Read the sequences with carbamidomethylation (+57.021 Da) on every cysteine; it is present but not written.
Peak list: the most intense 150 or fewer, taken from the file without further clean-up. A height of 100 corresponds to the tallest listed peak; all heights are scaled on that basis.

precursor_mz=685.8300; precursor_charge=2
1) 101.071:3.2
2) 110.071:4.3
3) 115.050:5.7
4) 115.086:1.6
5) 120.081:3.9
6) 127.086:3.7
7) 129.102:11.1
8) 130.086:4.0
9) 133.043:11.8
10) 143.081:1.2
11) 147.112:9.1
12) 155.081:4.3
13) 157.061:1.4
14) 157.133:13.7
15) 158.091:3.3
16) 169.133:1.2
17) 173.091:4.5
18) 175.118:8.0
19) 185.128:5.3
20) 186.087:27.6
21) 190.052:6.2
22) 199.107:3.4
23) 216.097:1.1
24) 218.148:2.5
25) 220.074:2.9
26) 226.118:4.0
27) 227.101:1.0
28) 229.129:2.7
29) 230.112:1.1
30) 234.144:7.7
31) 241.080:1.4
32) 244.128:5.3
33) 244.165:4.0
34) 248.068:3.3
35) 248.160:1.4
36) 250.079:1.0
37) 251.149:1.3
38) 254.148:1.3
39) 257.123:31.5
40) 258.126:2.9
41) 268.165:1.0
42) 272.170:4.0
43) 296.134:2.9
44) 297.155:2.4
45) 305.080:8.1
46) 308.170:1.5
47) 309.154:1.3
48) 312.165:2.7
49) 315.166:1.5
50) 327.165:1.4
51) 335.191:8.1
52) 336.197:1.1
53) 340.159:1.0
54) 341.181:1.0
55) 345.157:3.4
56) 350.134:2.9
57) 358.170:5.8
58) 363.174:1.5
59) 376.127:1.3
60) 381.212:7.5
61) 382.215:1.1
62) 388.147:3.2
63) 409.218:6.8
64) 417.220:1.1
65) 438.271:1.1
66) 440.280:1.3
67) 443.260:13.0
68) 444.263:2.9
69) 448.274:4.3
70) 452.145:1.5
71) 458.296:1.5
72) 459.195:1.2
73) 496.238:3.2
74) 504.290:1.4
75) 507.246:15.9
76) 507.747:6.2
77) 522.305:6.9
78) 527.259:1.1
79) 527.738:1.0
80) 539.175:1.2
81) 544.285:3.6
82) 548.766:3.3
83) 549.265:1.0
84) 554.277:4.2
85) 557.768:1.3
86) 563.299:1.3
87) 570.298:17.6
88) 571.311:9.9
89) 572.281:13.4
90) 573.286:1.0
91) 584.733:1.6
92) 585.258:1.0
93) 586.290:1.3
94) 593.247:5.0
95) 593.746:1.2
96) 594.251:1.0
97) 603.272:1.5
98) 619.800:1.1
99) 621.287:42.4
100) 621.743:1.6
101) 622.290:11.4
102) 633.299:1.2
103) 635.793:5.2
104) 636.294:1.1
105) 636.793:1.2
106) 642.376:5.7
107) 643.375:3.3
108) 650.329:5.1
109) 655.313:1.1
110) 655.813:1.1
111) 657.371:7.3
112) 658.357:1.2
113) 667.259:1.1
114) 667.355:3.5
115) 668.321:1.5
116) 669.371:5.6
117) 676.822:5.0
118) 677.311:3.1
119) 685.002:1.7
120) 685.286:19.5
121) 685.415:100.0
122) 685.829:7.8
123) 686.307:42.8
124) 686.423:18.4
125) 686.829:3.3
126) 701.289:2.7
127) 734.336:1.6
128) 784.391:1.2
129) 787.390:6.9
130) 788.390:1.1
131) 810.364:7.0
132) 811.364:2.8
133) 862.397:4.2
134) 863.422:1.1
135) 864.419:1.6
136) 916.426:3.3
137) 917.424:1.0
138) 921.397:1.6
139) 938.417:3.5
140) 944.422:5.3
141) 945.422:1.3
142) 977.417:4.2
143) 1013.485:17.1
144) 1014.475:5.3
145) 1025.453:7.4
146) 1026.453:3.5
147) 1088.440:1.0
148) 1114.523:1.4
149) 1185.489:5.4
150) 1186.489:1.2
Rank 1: (carb)-AAATPESQEPQAK (99%)
Elemental formula: C56H91N17O23 | Theoretical neutral mass: 1369.6474 Da | Precursor mass error: -1.4 ppm | From protein: MARCKS-related protein (MARCKSL1, P49006) | Residues the ladder does not order: S7-E9
Ions assigned:
y(1)	147.11
y(2)	218.15
y(4)	443.26
y(7)	787.39
y(8)	916.43
y(9)	1013.49
y(9)^2+	507.25
y(10)	1114.52
y(10)^2+	557.77
b(1)	115.05
b(2)	186.09
b(3)	257.12
b(4)	358.17
b(10)	1025.45
y(1)-H2O	129.10
y(1)-NH3	130.09
y(10)-H2O^2+	548.77
y(12)-H2O^2+	619.80
b(4)-H2O	340.16
a(2)	158.09
a(3)	229.13
precursor-H2O^2+	676.82
precursor-NH3^2+	677.31
precursor^2+	685.83
int AAT-H2O	226.12
int AAT	244.13
int PQA	297.16
int AATP	341.18
Q immonium	101.07
b(3) M+1	258.13
y(4) M+1	444.26
y(9)^2+ M+1	507.75
y(10)-H2O^2+ M+1	549.27
y(7) M+1	788.39
y(8) M+1	917.42
b(10) M+1	1026.45

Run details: Sample species: Homo sapiens. Recorded for this sample: material: glioblastoma cell line cells. Fragmentation was carried out by HCD.